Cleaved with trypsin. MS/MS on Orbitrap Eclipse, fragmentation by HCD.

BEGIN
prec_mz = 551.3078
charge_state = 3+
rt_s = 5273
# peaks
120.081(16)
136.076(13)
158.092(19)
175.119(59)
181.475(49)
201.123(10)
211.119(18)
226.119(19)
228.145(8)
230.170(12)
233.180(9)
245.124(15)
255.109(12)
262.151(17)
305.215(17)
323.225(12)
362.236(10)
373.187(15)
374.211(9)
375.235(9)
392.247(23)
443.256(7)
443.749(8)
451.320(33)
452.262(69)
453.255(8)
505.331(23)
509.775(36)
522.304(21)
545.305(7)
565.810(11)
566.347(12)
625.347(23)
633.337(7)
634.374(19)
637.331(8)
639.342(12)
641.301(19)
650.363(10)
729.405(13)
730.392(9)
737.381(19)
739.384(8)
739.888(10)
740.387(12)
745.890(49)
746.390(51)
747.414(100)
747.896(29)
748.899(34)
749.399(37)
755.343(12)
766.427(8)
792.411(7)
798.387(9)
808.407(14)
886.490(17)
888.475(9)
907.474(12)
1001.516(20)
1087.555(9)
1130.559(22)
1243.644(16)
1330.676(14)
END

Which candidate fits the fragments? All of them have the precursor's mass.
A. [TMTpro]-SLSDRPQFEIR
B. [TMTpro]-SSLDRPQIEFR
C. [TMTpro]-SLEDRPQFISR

Answer: C

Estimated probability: 99%
Assigned peaks:
| m/z | ion |
|---|---|
| 120.081 | Imm-F |
| 158.092 | y1-NH3 |
| 175.119 | y1 |
| 201.123 | IS internal |
| 226.119 | PQ internal |
| 245.124 | y2-NH3 |
| 262.151 | y2 |
| 305.215 | whole tag |
| 373.187 | PQF internal |
| 374.211 | y6++ |
| 375.235 | y3 |
| 392.247 | b1 |
| 443.256 | y7-H2O++ |
| 443.749 | y7-NH3++ |
| 452.262 | y7++ |
| 453.255 | b5++ |
| 505.331 | b2 |
| 509.775 | y8++ |
| 522.304 | y4 |
| 545.305 | prec-H2O+++ |
| 565.810 | b7++ |
| 633.337 | y5-NH3 |
| 634.374 | b3 |
| 639.342 | b8++ |
| 650.363 | y5 |
| 729.405 | y6-H2O |
| 730.392 | y6-NH3 |
| 747.414 | y6 |
| 749.399 | b4 |
| 886.490 | y7-NH3 |
| 888.475 | b5-NH3 |
| 1001.516 | y8-NH3 |
| 1130.559 | y9-NH3 |
| 1243.644 | y10-NH3 |